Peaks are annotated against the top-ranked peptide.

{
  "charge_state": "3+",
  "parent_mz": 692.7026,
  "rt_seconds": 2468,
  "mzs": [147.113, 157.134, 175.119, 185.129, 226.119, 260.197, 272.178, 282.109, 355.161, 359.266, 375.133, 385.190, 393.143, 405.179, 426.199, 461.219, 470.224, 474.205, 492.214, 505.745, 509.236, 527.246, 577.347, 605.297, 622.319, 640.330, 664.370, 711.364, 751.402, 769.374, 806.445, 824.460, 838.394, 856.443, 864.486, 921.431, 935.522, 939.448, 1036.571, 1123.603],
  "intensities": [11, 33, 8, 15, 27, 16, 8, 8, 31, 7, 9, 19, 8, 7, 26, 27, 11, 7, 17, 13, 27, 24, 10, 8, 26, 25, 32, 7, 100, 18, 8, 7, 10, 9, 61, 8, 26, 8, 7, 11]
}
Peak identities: [(147.113, "y1"), (260.197, "y2"), (359.266, "y3"), (664.370, "y6"), (751.402, "y7"), (864.486, "y8"), (935.522, "y9"), (1036.571, "y10"), (1123.603, "y11"), (185.129, "b2"), (711.364, "b7"), (806.445, "b8-H2O"), (157.134, "a2"), (226.119, "internal-PQ"), (355.161, "internal-PQE"), (393.143, "internal-SSSM"), (405.179, "internal-SSMV"), (426.199, "internal-PQEA"), (527.246, "internal-PQEAT"), (640.330, "internal-PQEATI")]
Candidate peptides:
1. ALPQEATIESTAISSSMVIK [0.98]
Calculated monoisotopic mass: 2075.0820 Da; Precursor error: +1.9 ppm; Share of listed intensity explained: 65%; Bond coverage: 11 of 19; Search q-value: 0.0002; Measured neutral mass: 2075.086 Da; Order taken from the database: A1-L2, P3-T7, I8-E9, S15-M17

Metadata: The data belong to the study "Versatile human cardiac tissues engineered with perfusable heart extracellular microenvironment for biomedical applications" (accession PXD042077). Sampled organism(s): Sus scrofa domesticus. Sample details: material: decellularized heart extracellular matrix hydrogel. Protease used: trypsin. Instrument: Q Exactive HF; fragmentation: HCD.